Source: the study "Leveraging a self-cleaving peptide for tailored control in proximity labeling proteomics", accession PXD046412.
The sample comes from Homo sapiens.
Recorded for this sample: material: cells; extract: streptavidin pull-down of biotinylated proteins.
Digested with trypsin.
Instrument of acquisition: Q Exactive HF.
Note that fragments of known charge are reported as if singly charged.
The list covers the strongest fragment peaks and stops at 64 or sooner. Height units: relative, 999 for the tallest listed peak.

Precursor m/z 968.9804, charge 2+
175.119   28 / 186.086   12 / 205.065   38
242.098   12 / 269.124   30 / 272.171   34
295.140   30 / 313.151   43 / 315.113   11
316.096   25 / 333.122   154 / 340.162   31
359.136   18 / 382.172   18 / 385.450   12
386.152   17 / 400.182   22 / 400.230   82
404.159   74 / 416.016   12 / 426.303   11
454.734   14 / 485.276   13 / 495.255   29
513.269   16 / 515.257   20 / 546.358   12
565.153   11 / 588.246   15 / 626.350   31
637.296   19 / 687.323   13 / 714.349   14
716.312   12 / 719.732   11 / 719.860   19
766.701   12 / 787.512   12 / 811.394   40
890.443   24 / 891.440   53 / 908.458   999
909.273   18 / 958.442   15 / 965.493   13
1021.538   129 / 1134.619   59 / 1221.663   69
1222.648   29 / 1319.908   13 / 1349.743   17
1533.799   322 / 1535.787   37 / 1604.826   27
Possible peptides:
#1 M[+15.9949]GQAPSQSLLPPAQDQPR, almost certain
Mods: oxidation on M1; Elemental formula: C81H133N25O28S; Calculated monoisotopic mass: 1935.9473 Da; Intensity explained: 88%; Taxon: Homo sapiens; Measured neutral mass: 1935.946 Da
Identified fragments: 908.458 y8; 1533.799 y14; 333.122 b3; 1021.538 y9; 400.230 y3; 404.159 b4; 1221.663 y11; 1134.619 y10; 891.440 y8-NH3; 313.151 int(PSQ); 811.394 y7; 205.065 b2; 272.171 y2; 340.162 b4-CH4SO; 626.350 int(PSQSLL); 269.124 b3-CH4SO; 295.140 int(PSQ-H2O); 175.119 y1; 1604.826 y15; 316.096 b3-NH3; 890.443 y8-H2O; 400.182 int(PSQS); 515.257 y4; 637.296 int(PPAQDQ); 1349.743 y12; 386.152 b4-H2O; 513.269 int(PSQSL); 588.246 b6; 714.349 y6; 186.086 int(GQ); 716.312 b7; 315.113 b3-H2O